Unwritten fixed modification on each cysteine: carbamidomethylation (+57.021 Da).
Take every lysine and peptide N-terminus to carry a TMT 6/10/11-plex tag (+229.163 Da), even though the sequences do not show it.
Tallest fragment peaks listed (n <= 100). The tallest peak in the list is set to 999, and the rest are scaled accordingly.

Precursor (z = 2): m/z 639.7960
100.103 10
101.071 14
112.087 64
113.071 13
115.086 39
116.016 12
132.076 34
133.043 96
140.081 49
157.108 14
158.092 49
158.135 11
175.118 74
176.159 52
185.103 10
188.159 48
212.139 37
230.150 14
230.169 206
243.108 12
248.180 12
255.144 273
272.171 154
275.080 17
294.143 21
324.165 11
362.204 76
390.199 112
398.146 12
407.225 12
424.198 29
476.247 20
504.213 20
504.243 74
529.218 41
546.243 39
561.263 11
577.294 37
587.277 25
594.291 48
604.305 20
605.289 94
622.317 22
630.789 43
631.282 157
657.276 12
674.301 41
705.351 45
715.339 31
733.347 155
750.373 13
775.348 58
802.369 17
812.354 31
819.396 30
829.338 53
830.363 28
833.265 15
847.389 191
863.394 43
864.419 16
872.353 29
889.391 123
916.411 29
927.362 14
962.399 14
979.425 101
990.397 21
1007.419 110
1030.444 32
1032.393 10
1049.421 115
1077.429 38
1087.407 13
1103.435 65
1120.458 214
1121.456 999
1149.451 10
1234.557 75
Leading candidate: CNTQNCPR
Reliability: almost certain
Other candidates: -
Theoretical neutral mass: 1277.5808 Da | Precursor mass error: -2.6 ppm | Backbone bonds with an ion: 7 of 7 | Residues whose order the peaks leave open: none
Marked peaks: y1 (175.118), y2 (272.171), y4 (546.243), y5 (674.301), y6 (775.348), y7 (889.391), b1 (390.199), b2 (504.243), b3 (605.289), b4 (733.347), b5 (847.389), b6 (1007.419), y1-H2O (157.108), y1-NH3 (158.092), y2-NH3 (255.144), y4-NH3 (529.218), y5-NH3 (657.276), b3-H2O (587.277), b4-H2O (715.339), b5-NH3 (830.363), b6-NH3 (990.397), a1 (362.204), a2 (476.247), a3 (577.294), a4 (705.351), a5 (819.396), a6 (979.425), parent-H2O^2 (630.789), parent-NH3^2 (631.282), internal QN (243.108), internal NC (275.080), immonium Q (101.071), immonium R-NH3 (112.087), immonium C(cam) (133.043), whole tag (230.169)

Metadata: Sampled organism(s): Nematostella vectensis. The sample: material: decellularized mesoglea (extracellular matrix). The protein sample was treated with trypsin for digestion. Instrument for these spectra: Q Exactive.